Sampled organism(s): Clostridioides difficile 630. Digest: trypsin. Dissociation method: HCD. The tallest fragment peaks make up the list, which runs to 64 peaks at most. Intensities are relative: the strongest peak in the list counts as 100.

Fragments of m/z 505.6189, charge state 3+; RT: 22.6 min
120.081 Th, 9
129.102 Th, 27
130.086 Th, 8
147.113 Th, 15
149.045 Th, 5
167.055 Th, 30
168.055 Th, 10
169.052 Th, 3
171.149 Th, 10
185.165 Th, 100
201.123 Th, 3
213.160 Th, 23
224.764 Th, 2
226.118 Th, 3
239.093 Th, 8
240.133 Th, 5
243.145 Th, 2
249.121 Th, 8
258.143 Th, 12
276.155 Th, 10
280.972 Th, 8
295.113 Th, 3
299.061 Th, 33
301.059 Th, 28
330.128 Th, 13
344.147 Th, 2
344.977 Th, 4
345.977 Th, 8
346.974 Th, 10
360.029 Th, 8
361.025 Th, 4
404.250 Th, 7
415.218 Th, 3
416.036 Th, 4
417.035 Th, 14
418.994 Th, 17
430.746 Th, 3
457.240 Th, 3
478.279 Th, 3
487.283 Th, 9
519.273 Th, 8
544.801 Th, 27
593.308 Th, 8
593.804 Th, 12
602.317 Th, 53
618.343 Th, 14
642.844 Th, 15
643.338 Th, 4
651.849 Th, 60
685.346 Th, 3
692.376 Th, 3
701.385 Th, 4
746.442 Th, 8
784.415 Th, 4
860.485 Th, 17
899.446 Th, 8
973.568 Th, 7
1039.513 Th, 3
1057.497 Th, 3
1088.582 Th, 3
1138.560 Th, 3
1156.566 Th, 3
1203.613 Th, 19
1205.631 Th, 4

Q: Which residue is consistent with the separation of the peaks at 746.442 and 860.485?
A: The separation is 114.043, consistent with asparagine (N) at residue mass 114.043.

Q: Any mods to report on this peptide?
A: Yes, report deamidation on N4.

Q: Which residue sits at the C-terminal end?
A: Lysine, K.

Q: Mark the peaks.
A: 147.113 y1; 276.155 y2; 404.250 y3; 519.273 y4; 618.343 y5; 746.442 y6; 860.485 y7; 430.746 y7²⁺; 973.568 y8; 487.283 y8²⁺; 1088.582 y9; 544.801 y9²⁺; 1203.613 y10; 602.317 y10²⁺; 651.849 y11²⁺; 701.385 y12²⁺; 213.160 b2; 129.102 y1-H2O; 130.086 y1-NH3; 258.143 y2-H2O; 478.279 y8-H2O²⁺; 593.308 y10-H2O²⁺; 593.804 y10-NH3²⁺; 642.844 y11-H2O²⁺; 643.338 y11-NH3²⁺; 692.376 y12-H2O²⁺; 185.165 a2; 243.145 internal NK; 330.128 internal VN(deam)D; 344.147 internal N(deam)DI; 457.240 internal NKVD

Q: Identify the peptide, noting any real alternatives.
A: LVVN(deam)DINKVDKEK (confidence 99%)

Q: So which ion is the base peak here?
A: What appears at m/z 185.165 is a2, namely the first 2 residues (LV), charge 1+, minus CO.

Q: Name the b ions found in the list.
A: b2.

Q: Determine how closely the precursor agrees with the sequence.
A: The theoretical value, m/z 505.6190, yields a relative error of -0.2 ppm.